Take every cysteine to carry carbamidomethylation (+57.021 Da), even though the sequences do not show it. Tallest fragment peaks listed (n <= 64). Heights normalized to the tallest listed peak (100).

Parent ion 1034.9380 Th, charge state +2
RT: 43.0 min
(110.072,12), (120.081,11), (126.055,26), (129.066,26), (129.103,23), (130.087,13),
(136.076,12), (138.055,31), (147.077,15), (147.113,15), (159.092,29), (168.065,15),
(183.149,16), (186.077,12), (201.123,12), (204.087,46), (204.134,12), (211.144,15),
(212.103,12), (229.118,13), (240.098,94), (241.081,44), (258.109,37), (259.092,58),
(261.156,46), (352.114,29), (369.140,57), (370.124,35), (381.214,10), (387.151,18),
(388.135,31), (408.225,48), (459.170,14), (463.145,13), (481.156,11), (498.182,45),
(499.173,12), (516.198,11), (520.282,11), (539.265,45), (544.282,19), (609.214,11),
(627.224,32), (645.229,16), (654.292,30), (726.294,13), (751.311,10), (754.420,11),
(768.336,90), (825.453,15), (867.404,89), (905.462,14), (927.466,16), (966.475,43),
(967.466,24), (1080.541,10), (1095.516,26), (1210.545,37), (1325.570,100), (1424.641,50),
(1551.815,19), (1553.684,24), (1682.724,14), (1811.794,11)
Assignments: 147.113 [y1+]; 204.134 [y2+]; 261.156 [y3+]; 408.225 [y4+]; 539.265 [y5+]; 654.292 [y6+]; 768.336 [y7+]; 867.404 [y8+]; 966.475 [y9+]; 1095.516 [y10+]; 1210.545 [y11+]; 1325.570 [y12+]; 1424.641 [y13+]; 1553.684 [y14+]; 1682.724 [y15+]; 258.109 [b2+]; 387.151 [b3+]; 516.198 [b4+]; 129.103 [y1-H2O+]; 130.087 [y1-NH3+]; 751.311 [y7-NH3+]; 240.098 [b2-H2O+]; 241.081 [b2-NH3+]; 369.140 [b3-H2O+]; 370.124 [b3-NH3+]; 498.182 [b4-H2O+]; 499.173 [b4-NH3+]; 627.224 [b5-H2O+]; 726.294 [b6-H2O+]; 201.123 [int EV-CO]; 229.118 [int EV]; 259.092 [int EE]; 388.135 [int EEE]; 459.170 [int EVDD]; 120.081 [immonium F]
Peptide call: EQEEEVDDEVVNDMFGGK (99%)
PTMs: none
Precursor error: +1.7 ppm
Explained intensity: 71%
Bonds covered: 16 of 17
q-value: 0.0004
From protein: Eukaryotic peptide chain release factor GTP-binding subunit (SUP35, P05453)
Residues: 241-258
Neutral mass: 2067.861 Da
Order not shown by the fragments: E1-Q2

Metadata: Material from Saccharomyces cerevisiae was analysed. Sample details: material: affinity-purified protein complexes from cell lysate; medium: YPD rich medium; time: grown to OD600 1.0; extract: anti-FLAG or IgG bead affinity purification, on-bead trypsin digest. The peptides result from digestion with trypsin. The spectra come from Q Exactive HF, and fragmentation was by HCD.